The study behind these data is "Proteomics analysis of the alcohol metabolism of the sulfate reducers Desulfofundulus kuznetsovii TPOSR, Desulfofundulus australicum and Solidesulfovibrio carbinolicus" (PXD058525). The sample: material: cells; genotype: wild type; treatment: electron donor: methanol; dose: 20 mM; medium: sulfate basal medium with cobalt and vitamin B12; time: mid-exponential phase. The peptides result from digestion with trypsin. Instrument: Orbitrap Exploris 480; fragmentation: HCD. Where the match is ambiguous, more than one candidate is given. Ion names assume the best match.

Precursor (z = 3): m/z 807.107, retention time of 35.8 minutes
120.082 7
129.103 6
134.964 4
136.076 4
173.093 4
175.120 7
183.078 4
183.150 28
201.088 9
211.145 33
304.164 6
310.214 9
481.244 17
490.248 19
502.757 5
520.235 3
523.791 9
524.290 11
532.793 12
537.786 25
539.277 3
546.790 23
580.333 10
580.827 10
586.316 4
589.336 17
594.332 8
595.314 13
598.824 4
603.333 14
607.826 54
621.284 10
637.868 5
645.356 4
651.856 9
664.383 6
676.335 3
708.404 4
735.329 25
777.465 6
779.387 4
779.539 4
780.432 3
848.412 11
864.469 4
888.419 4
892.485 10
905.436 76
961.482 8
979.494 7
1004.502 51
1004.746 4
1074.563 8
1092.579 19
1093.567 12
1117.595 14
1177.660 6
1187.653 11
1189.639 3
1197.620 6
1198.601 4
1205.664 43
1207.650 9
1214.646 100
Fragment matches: 175.120 y1, 304.164 y2, 520.235 y4, 621.284 y5, 735.329 y6, 848.412 y7, 905.436 y8, 1004.502 y9, 502.757 y9++, 1117.595 y10, 1214.646 y11, 607.826 y11++, 201.088 b2, 864.469 b8, 979.494 b9, 490.248 b9++, 1092.579 b10, 546.790 b10++, 1205.664 b11, 603.333 b11++, 651.856 b12++, 708.404 b13++, 888.419 y8-NH3, 1197.620 y11-NH3, 598.824 y11-H2O++, 183.078 b2-H2O, 539.277 b5-H2O, 676.335 b6-H2O, 961.482 b9-H2O, 481.244 b9-H2O++, 1074.563 b10-H2O, 537.786 b10-H2O++, 1187.653 b11-H2O, 594.332 b11-H2O++, 173.093 a2, 1177.660 a11, 183.150 int(IP-CO), 211.145 int(IP), 310.214 int(PLV)
Sequence: EALDKHGLDLIPLVGLNTSEER
Probability: 0.99
Alternative assignments: none in contention
Calculated mass: 2418.2755 Da
Intensity explained: 79%
Bonds covered: 14 of 21
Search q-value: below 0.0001
Protein match: Tryptophan synthase alpha chain (trpA, A0A4P6HPG4)
Precursor neutral mass: 2418.299 Da